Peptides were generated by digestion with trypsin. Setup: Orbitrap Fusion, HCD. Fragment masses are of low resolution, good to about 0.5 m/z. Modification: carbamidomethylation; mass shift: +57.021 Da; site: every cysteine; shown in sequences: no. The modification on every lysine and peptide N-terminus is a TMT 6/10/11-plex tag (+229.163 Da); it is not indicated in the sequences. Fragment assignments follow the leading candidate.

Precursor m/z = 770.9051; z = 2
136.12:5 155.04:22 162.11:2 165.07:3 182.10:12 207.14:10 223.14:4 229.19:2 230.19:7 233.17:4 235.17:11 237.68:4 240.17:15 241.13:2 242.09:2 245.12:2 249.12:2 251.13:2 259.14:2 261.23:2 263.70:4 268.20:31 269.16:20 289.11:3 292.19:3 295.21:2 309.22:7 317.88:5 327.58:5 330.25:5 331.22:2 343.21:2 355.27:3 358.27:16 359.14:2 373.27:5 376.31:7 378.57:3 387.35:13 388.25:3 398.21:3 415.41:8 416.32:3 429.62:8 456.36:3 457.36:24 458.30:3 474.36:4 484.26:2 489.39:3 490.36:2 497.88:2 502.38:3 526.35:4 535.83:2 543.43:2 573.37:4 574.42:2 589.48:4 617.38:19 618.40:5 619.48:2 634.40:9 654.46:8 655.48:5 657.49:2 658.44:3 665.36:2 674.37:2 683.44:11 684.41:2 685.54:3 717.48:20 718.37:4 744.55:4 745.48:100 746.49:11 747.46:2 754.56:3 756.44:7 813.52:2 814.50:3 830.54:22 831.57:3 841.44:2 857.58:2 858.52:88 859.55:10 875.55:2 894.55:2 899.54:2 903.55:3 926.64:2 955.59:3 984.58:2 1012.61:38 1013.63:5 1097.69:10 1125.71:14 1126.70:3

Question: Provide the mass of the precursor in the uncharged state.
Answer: The calculation (m/z − 1.00728) × 2 returns 1539.796 Da.

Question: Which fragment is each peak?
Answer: {"immonium Y": 136.12, "y1": 182.10, "y2-H2O": 251.13, "y2": 269.16, "a1": 330.25, "b1": 358.27, "b1 isotope": 359.14, "y3-H2O": 398.21, "b2": 457.36, "b2 isotope": 458.30, "a3": 589.48, "b3": 617.38, "b3 isotope": 618.40, "y6-H2O": 665.36, "y6": 683.44, "y6 isotope": 684.41, "a4": 717.48, "b4": 745.48, "b4 isotope": 746.49, "a5": 830.54, "b5-NH3": 841.44, "b5": 858.52, "b5 isotope": 859.55, "b6": 955.59, "a7": 984.58, "b7": 1012.61, "b7 isotope": 1013.63, "a8": 1097.69, "b8": 1125.71, "b8 isotope": 1126.70}

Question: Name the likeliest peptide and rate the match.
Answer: QVCQLPGLFSY
Estimated probability: 99%
Runners-up: -

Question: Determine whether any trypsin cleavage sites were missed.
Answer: There are none.

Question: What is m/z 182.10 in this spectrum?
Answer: For m/z 182.10, the assignment is y1: the last residue (Y), charge 1+.